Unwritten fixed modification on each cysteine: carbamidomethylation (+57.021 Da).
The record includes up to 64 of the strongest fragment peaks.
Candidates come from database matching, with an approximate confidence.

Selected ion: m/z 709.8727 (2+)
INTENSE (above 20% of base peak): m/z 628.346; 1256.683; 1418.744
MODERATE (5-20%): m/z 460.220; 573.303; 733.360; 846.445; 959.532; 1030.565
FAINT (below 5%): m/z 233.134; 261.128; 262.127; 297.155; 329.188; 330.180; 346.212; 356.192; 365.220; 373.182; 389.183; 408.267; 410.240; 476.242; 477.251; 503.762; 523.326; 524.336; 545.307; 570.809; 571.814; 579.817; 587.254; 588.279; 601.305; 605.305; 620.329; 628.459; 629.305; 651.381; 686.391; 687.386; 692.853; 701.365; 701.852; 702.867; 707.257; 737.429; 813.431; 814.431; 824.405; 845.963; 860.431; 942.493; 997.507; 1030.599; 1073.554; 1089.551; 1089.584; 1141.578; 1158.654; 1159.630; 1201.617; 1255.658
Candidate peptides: {"YPQAIIQQMQAK": "almost certain, 99%"}
Mods: none
Theoretical neutral mass: 1417.7388 Da
Error: -5.6 ppm
Cleavages seen: 10 of 11
Protein match: Stomatin/prohibitin-related protein (CCNA_02619, A0A0H3CA87)
Position in protein: 215-226
Organism: Caulobacter vibrioides
Order taken from the database: A11-K12
Marked peaks: [(1418.744, "p"), (628.346, "y11 2+"), (846.445, "y7"), (959.532, "y8"), (1030.565, "y9"), (573.303, "b5"), (733.360, "y6"), (460.220, "b4"), (410.240, "internal PQAI"), (389.183, "b3"), (814.431, "b7"), (346.212, "y3"), (477.251, "y4"), (605.305, "y5"), (651.381, "internal PQAIIQ"), (579.817, "y10 2+"), (686.391, "b6"), (523.326, "internal PQAII"), (545.307, "a5"), (701.365, "p-NH3 2+"), (588.279, "y5-NH3"), (261.128, "b2"), (1201.617, "b10"), (1073.554, "b9"), (297.155, "internal PQA"), (329.188, "y3-NH3"), (942.493, "b8"), (1255.658, "y11")]

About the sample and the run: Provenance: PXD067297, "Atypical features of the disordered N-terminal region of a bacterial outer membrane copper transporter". In terms of species, the sample is from Caulobacter vibrioides NA1000. Conditions of this sample: strain: NA1000; medium: PYE. Proteolysis: trypsin. For these measurements the instrument was timsTOF Pro.